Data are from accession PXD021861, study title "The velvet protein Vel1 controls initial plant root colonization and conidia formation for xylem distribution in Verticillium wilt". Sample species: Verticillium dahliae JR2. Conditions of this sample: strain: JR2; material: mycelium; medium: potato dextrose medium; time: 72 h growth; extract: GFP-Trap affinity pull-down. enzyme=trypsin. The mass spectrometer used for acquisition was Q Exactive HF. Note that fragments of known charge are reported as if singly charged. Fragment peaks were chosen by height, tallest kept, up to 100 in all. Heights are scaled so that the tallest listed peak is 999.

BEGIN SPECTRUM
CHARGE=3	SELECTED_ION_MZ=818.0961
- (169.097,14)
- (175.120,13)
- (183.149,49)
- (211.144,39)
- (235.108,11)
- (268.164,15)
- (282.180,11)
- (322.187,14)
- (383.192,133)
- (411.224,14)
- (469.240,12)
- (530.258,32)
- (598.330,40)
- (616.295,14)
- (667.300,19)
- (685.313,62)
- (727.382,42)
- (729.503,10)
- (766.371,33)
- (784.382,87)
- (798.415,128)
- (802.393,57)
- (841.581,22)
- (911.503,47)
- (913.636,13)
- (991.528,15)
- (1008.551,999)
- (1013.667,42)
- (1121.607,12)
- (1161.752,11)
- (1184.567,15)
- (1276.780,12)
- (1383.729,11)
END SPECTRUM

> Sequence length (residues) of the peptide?
Peptide length = 23 residues.

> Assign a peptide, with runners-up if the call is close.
{"AAGTTDVSVPAVDFIPLAEYLFR": 0.99}

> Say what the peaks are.
169.10 int(PA)
175.12 y1
183.15 int(IP-CO)
211.14 int(IP)
268.16 int(VPA)
282.18 int(PLA)
322.19 y2
383.19 int(PAVD)
411.22 int(PLAE)
530.26 int(PAVDF)
598.33 y4
616.30 b7
685.31 b8-H2O
727.38 y5
784.38 b9-H2O
798.42 y6
802.39 b9
911.50 y7
991.53 y8-NH3
1008.55 y8
1184.57 b13
1383.73 y11

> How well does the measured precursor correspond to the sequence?
theoretical_mz=818.0968; error=-0.9 ppm.

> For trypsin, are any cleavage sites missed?
Missed cleavages: none.

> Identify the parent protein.
Delta(24)-sterol reductase (BJF96_g3023, A0A2J8E8Y3), residues 246 to 268; the same sequence is also encoded elsewhere (other genes: 1).

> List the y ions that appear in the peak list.
y1, y2, y4, y5, y6, y7, y8 and y11.